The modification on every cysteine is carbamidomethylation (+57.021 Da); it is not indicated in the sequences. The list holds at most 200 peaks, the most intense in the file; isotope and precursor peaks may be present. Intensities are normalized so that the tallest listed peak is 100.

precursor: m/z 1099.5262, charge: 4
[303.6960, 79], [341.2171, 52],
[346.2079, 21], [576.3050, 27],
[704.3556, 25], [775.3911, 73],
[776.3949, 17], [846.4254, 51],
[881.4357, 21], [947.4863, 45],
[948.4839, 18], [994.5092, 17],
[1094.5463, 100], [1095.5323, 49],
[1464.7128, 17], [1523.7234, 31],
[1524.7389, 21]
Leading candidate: LVQVYDYLSSLYQVGLDVTDEEGDAVSNDIFTAAQTEAQK
Conf.: fairly confident, 90%
Chemical formula: C193H296N46O71
Calculated mass: 4394.0966 Da
Backbone bonds with an ion: 11 of 39
Protein match: DNA starvation/stationary phase protection protein (IGS65_005230, A0AAX1K0L6)
Protein positions: 121-160
Protein's organism: Streptococcus mutans
Measured neutral mass: 4394.076 Da
Explained peaks: 341.2171 = b3, 346.2079 = y3, 576.3050 = y5, 704.3556 = y6, 775.3911 = y7, 776.3949 = y7 iso1, 846.4254 = y8, 881.4357 = b7, 947.4863 = y9, 948.4839 = y9 iso1, 994.5092 = b8, 1094.5463 = y10, 1523.7234 = y14, 1524.7389 = y14 iso1

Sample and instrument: The sample was sourced from Streptococcus mutans serotype C. Streptococcus mutans wild type and deletion mutants of sortase A and the 4'-phosphopantetheinyl transferase Sfp were compared. These runs are the proteomes of cytoplasmic membrane preparations from each strain. The design tests how the gene deletions change the membrane proteome. Experimental condition: material: cytoplasmic membrane; medium: Terleckyj defined medium; genotype: srtA deletion. Digested with trypsin. MS used: Q Exactive HF.